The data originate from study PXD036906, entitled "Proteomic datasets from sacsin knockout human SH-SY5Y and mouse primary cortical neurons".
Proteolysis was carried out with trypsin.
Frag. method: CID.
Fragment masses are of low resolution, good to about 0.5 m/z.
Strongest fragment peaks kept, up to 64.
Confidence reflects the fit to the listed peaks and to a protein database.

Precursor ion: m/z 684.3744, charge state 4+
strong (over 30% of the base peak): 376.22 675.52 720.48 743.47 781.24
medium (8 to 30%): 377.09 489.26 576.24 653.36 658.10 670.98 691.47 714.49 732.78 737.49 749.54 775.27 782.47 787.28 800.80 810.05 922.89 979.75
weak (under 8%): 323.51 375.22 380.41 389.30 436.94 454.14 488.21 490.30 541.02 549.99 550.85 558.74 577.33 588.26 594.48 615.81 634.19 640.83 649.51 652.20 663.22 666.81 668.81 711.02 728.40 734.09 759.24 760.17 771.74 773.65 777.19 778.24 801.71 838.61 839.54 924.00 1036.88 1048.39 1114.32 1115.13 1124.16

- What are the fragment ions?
  376.22 [y1 +K[+229.1629]]; 489.26 [y2 +I]; 576.24 [y3 +S]; 663.22 [y4 +S]; 558.74 [y8++]; 728.40 [b11++]; 810.05 [b12++ +Y]; 922.89 [b14++ +PE]; 979.75 [b15++ +L]; 800.80 [b12-H2O++]; 377.09 [y1 M+1]

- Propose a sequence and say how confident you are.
  [+229.1629]-EMDIVVHTLSTYPELNSSIK[+229.1629] [near certain]

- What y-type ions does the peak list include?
  y1, y2, y3, y4 and y8.